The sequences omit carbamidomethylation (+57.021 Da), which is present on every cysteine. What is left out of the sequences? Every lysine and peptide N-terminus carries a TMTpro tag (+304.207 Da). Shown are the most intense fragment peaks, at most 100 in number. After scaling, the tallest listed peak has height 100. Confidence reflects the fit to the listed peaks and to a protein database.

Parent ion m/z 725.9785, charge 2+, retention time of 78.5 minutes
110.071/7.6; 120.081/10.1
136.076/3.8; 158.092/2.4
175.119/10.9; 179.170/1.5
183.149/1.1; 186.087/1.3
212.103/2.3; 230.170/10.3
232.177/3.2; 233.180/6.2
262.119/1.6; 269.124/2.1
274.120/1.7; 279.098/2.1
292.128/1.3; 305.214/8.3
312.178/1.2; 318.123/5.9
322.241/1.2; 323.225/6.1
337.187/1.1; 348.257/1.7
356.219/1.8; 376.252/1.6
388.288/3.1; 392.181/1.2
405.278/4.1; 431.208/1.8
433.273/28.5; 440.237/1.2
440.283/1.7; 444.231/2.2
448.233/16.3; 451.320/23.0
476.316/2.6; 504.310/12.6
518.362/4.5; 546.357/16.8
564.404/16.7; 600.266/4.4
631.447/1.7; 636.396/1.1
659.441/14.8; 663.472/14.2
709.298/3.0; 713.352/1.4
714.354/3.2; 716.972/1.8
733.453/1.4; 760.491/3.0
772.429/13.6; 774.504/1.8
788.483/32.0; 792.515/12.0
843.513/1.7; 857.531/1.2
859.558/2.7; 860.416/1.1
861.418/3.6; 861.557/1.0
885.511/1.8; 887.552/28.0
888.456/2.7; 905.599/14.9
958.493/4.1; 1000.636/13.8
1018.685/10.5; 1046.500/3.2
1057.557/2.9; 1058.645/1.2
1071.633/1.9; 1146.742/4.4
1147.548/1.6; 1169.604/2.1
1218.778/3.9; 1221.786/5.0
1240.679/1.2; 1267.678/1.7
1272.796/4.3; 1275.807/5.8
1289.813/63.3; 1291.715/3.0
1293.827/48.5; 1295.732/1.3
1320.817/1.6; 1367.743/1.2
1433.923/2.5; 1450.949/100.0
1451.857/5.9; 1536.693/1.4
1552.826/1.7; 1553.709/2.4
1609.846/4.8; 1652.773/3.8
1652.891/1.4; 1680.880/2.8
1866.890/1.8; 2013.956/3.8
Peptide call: QILEVLK, very high
Modified residues: only the fixed ones | Formula: C55[13C]14H121N11[15N]4O17 | Calculated mass: 1449.9416 Da | Share of listed intensity explained: 49% | Cleavages seen: 6 of 6 | Protein match: PX domain-containing protein kinase-like protein (Pxk, Q4FZZ1) | Residues: 271-277 | Observed mass: 1449.942 Da
Ions assigned: {"451.320": "y_1 +K", "564.404": "y_2 +L", "663.472": "y_3 +V", "792.515": "y_4 +E", "905.599": "y_5 +L", "1018.685": "y_6 +I", "433.273": "b_1 +Q", "546.357": "b_2 +I", "659.441": "b_3 +L", "788.483": "b_4 +E", "887.552": "b_5 +V", "1000.636": "b_6 +L", "774.504": "y_4-H2O", "405.278": "a_1", "518.362": "a_2", "631.447": "a_3", "760.491": "a_4", "859.558": "a_5", "716.972": "p-H2O++", "1450.949": "p", "356.219": "internal-ILE", "305.214": "tag ion"}

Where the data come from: This one is from Rattus norvegicus. Hippocampus homogenized in 8 M urea/HEPES by sonication, reduced with TCEP, alkylated with iodoacetamide, trypsin digested; TMTpro labelled, fractionated, phosphopeptides enriched for phospho runs; analysed on Q Exactive HF. Sample details: material: hippocampus; time: aged (70 weeks old at start); tmt mix: ethanol gavage and water gavage rats; fraction: 14. Cleaved with trypsin. These spectra were measured on Q Exactive HF.